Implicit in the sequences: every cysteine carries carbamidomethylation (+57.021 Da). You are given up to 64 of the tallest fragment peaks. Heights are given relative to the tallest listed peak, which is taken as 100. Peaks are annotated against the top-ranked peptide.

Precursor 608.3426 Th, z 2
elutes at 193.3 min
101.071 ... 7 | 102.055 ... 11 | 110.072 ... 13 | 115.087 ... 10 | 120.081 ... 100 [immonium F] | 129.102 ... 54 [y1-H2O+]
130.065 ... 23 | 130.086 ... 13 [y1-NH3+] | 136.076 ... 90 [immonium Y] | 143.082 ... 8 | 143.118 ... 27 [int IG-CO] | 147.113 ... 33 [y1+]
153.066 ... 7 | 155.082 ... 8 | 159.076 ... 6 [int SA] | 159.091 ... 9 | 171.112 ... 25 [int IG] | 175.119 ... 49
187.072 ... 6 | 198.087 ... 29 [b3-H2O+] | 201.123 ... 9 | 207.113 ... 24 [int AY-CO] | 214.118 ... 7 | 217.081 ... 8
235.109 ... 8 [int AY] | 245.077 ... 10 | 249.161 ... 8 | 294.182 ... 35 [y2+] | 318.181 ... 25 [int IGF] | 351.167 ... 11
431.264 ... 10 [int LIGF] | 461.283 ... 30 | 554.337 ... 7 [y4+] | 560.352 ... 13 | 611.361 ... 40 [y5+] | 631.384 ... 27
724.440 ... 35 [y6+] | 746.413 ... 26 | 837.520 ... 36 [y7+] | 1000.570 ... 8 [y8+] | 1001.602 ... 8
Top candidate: GSAYLIGFLFK (high, 99%)
Formula: C61H90N12O14
Calculated mass: 1214.6699 Da
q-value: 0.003
Residues the ladder does not order: G1-A3, F8-L9

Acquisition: Proteolysis: trypsin. MS used: Q Exactive.